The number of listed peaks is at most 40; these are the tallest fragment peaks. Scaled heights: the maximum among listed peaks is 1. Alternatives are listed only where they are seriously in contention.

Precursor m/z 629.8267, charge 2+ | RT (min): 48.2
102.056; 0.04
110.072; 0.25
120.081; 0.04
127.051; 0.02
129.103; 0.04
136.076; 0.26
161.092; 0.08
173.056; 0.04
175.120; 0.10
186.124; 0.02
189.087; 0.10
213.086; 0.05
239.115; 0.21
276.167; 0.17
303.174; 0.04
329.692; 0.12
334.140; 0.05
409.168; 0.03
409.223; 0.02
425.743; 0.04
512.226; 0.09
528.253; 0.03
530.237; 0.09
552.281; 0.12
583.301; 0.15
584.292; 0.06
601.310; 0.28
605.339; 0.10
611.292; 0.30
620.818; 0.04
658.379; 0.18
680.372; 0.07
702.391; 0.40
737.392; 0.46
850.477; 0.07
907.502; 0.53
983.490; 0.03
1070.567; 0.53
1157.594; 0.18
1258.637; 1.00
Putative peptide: TSYGLGKFETR
Assignment confidence: almost certain
Monoisotopic mass: 1257.6354 Da
Source protein: G protein-regulated inducer of neurite outgrowth 3 (GPRIN3, Q6ZVF9)
Species: Homo sapiens
Order not fixed by the main ion series: F8-E9
Fragment ions: prec (1258.637); y8 (907.502); y9 (1070.567); y6 (737.392); imm Y (136.076); y10 (1157.594); y2 (276.167); y4 (552.281); y1 (175.120); b2 (189.087); a2 (161.092); y7 (850.477); y5 (680.372); b3-H2O (334.140); imm E (102.056); imm F (120.081); y7^2 (425.743); prec-H2O^2 (620.818); b4 (409.168); b9 (983.490); internal-GK (186.124)

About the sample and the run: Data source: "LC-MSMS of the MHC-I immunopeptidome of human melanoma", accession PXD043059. The sample is from Homo sapiens. Protease digestion: not performed. For these measurements the instrument was orbitrap.